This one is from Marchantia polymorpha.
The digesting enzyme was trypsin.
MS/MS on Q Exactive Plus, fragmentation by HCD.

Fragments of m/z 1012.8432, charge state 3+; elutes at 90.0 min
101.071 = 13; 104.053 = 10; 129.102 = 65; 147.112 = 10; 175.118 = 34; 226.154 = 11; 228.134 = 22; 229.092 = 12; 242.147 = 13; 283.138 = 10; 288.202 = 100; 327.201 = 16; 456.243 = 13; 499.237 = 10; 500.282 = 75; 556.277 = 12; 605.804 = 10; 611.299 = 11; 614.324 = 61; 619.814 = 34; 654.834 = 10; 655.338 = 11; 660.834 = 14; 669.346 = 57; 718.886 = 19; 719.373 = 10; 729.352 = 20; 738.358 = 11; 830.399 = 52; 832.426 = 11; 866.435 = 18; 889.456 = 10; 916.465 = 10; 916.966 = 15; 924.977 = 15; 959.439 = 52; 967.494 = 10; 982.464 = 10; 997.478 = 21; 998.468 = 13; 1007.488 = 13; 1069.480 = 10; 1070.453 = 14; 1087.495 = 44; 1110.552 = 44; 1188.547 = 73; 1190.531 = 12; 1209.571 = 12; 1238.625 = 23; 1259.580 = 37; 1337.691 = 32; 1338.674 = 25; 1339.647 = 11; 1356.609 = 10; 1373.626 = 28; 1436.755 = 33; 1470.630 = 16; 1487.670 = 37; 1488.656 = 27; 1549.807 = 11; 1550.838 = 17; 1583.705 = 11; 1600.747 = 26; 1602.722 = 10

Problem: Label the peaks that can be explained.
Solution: 175.118 y1 +R, 288.202 y2 +L, 500.282 y4 +PD, 614.324 y5 +N, 729.352 y6 +D, 830.399 y7 +T, 959.439 y8 +E, 1087.495 y9 +Q, 1188.547 y10 +T, 1259.580 y11 +A, 1373.626 y12 +N, 1487.670 y13 +N, 1600.747 y14 +L, 226.154 b2 +KP, 327.201 b3 +T, 456.243 b4 +E, 866.435 b8, 997.478 b9 +M, 499.237 b9(2+), 1110.552 b10 +I, 1238.625 b11 +Q, 619.814 b11(2+), 1337.691 b12 +V, 669.346 b12(2+), 1436.755 b13 +V, 718.886 b13(2+), 889.456 b16(2+) +LNN, 924.977 b17(2+) +A, 1069.480 y9-H2O, 1356.609 y12-NH3, 1470.630 y13-NH3, 1583.705 y14-NH3, 611.299 b11-NH3(2+), 660.834 b12-NH3(2+), 916.465 b17-NH3(2+), 228.134 int(QV), 229.092 int(NN), 242.147 int(IQ), 283.138 int(GPQ), 101.071 imm(Q), 104.053 imm(M), 916.966 b17-NH3(2+) M+1

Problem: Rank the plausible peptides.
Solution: KPTEGPQQMIQVVLNNATQETDNPDLR (99%)